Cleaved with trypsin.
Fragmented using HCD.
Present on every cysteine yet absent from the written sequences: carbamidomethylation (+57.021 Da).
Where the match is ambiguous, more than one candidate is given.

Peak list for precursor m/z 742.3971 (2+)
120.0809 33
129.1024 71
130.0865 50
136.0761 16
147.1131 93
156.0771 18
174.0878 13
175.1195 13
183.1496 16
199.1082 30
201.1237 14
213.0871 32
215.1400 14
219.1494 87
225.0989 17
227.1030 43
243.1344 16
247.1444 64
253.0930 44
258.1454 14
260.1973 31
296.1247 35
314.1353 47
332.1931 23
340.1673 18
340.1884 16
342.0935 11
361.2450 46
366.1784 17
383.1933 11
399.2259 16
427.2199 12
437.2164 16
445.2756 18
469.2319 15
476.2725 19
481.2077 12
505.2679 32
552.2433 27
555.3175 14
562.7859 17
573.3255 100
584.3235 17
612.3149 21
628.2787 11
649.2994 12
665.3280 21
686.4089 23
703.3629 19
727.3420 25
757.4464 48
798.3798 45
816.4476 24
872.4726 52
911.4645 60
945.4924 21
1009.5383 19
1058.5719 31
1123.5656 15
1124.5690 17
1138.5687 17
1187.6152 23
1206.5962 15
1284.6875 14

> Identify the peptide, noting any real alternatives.
* VFLDHN[Deamidated]ALPDTLK [99%]

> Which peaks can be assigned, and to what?
immonium F (120.0809), y1-18 (129.1024), y1-17 (130.0865), y1 (147.1131), PD internal (213.0871), TL internal (215.1400), a2 (219.1494), DH-28 internal (225.0989), b2 (247.1444), DH internal (253.0930), y2 (260.1973), PDT-18 internal (296.1247), PDT internal (314.1353), y3 (361.2450), LDH internal (366.1784), LPDT internal (427.2199), HN[Deamidated]AL internal (437.2164), y4 (476.2725), LDHN[Deamidated] internal (481.2077), y9(2+) (505.2679), y5-18 (555.3175), y10(2+) (562.7859), y5 (573.3255), a5 (584.3235), b5 (612.3149), y6 (686.4089), b6 (727.3420), y7 (757.4464), b7 (798.3798), y8 (872.4726), b8 (911.4645), y9 (1009.5383), y10 (1124.5690)

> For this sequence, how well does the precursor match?
Theory gives m/z 742.3932; the error is then +5.3 ppm.

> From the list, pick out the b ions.
b2, b5, b6, b7 and b8.

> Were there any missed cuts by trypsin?
No missed sites.